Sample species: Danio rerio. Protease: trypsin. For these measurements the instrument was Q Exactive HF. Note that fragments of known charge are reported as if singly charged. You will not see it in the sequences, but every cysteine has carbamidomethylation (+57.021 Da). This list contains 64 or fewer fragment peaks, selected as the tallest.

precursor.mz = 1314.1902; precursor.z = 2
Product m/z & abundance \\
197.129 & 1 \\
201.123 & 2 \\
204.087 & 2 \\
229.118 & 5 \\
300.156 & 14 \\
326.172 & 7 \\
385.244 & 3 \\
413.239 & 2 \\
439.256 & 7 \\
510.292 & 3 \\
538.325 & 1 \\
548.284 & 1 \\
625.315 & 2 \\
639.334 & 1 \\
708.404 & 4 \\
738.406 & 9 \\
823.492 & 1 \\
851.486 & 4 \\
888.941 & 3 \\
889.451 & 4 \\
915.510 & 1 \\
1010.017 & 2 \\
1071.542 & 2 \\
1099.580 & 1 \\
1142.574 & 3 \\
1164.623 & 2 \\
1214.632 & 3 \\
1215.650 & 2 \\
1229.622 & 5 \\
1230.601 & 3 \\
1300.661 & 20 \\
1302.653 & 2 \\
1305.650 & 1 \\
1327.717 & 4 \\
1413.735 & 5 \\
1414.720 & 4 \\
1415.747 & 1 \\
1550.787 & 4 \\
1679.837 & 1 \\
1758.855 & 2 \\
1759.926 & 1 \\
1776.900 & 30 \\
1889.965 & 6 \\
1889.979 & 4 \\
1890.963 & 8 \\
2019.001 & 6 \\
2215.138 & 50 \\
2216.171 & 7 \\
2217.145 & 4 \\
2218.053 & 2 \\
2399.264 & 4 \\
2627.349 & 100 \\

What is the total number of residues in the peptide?
24 residues in total.

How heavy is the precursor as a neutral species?
Evaluating 2 × (m/z − 1.00728) gives 2626.366 Da.

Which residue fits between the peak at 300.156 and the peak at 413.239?
The spacing of 113.083 matches leucine or isoleucine (L/I), whose residue mass is 113.084.

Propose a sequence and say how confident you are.
* VEALPVELPEHIASASFETYAVVR - very strong

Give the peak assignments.
197.13 int PV, 201.12 a2, 229.12 b2, 300.16 b3, 326.17 int PVE, 385.24 a4, 413.24 b4, 439.26 int LPVE, 510.29 b5, 548.28 int PEHIA, 708.40 y6, 738.41 b7, 823.49 a8, 851.49 b8, 888.94 y16^2+, 1010.02 y18^2+, 1071.54 y9, 1099.58 y20-17^2+, 1142.57 y10, 1164.62 y21^2+, 1214.63 b11, 1229.62 y11, 1300.66 y12, 1305.65 precursor-17^2+, 1327.72 b12, 1413.74 y13, 1550.79 y14, 1679.84 y15, 1758.86 y16-18, 1776.90 y16, 1889.98 y17, 2019.00 y18, 2215.14 y20, 2399.26 y22